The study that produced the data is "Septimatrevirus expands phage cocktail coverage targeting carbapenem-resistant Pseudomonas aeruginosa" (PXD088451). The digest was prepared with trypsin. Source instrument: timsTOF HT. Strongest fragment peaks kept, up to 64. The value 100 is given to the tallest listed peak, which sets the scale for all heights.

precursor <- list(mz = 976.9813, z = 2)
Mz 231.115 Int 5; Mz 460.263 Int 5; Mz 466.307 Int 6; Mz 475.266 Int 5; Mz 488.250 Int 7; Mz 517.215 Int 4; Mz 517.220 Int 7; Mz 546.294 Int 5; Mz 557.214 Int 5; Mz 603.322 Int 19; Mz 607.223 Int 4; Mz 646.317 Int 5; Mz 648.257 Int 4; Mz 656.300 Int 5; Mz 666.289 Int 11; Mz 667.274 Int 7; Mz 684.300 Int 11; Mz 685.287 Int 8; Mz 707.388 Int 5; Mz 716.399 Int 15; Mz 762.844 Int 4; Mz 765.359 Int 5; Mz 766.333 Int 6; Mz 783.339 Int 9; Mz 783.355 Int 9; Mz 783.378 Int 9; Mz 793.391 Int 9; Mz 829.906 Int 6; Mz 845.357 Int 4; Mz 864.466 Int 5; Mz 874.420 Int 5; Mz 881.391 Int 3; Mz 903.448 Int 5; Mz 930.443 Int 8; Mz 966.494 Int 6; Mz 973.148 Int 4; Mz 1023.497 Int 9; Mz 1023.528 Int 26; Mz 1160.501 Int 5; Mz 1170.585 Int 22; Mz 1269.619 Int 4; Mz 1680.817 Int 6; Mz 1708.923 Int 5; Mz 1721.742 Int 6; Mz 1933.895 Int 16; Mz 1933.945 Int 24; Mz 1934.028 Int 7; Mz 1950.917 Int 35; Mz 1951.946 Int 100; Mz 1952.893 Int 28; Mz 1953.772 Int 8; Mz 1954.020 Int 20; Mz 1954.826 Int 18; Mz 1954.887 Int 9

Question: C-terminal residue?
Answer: Arginine, R.

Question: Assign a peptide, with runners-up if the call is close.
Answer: GNTYTFVFGSYLGAQTAR
Probability: 0.99
Other candidates: none in contention

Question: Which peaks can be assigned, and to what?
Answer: 475.266: y4, 546.294: y5, 603.322: y6, 666.289: b6-18, 667.274: b6-17, 684.300: b6, 716.399: y7, 765.359: b7-18, 766.333: b7-17, 783.378: b7, 930.443: b8, 966.494: y9, 1023.528: y10, 1170.585: y11, 1680.817: y15

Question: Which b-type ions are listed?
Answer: b6, b7 and b8.

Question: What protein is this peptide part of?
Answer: Uncharacterized protein (A0A6M4B9V7, Pseudomonas phage), residues 136 to 153.

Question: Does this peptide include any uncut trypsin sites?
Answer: No.